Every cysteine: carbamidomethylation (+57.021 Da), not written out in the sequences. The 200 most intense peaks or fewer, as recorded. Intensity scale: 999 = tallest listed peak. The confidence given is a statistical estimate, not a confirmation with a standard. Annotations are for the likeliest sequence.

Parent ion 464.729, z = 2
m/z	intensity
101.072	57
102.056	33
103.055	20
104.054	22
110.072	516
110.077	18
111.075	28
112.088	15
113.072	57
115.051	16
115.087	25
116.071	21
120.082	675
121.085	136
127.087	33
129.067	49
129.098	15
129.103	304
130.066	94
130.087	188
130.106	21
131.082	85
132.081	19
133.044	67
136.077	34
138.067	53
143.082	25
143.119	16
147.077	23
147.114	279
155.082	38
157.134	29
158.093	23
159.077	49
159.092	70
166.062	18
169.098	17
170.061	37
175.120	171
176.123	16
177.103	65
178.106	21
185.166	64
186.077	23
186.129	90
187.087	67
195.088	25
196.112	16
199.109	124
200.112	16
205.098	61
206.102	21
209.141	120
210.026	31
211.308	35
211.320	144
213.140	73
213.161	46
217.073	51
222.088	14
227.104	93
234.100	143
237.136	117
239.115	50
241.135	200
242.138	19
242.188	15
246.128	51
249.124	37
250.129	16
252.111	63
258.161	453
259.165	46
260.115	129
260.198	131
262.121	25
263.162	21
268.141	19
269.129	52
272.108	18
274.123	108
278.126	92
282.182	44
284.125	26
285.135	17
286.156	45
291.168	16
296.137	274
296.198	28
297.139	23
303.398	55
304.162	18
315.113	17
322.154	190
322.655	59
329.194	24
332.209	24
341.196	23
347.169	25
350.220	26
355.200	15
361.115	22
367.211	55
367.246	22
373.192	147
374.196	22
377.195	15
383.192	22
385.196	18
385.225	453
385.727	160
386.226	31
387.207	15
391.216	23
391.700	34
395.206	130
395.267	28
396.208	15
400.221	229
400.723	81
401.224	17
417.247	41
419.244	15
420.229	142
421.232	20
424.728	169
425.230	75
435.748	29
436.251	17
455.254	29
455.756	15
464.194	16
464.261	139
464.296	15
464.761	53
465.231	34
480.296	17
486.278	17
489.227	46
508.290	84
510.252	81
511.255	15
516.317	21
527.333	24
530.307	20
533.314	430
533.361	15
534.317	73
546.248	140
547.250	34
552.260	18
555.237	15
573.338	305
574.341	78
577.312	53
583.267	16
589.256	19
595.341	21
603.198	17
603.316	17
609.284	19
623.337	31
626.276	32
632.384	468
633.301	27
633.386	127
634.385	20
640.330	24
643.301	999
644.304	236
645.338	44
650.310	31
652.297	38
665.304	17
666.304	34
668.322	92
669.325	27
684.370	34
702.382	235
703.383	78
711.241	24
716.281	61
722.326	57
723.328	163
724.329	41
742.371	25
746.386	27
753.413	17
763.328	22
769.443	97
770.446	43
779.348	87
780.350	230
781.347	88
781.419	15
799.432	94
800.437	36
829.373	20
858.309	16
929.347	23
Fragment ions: 643.301 = y6, 258.161 = a2, 644.304 = y6 iso1, 322.154 = y6(2+), 175.120 = y1, 546.248 = y5, 159.092 = immonium W, 133.044 = immonium C(cam), 322.655 = y6(2+) iso1, 489.227 = y4, 259.165 = a2 iso1, 286.156 = b2, 547.250 = y5 iso1, 626.276 = y6-17, 742.371 = y7, 329.194 = y3, 158.093 = y1-17, 176.123 = y1 iso1, 112.088 = immonium R-17
Assignment: WVPGCGPR
Certainty: near certain
Modifications: only the fixed ones
Calculated monoisotopic mass: 927.4385 Da
Cleavages seen: 6 of 7
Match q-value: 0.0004
Protein: Dimethyladenosine transferase 2, mitochondrial (mtTFB2, Q9VH38)
Neutral mass: 927.443 Da
Residues whose order the peaks leave open: G6-P7
Probable second peptide in the scan: FGGGGGFGDR/2 at m/z 463.71, with 205.098 = b2, 262.121 = b3, 347.169 = y3, 665.304 = y7, 722.326 = y8, 779.348 = y9

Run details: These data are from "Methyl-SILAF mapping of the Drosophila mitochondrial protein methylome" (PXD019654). The sample material stems from Drosophila melanogaster. Peptides were generated by digestion with trypsin. Fragmentation technique: HCD.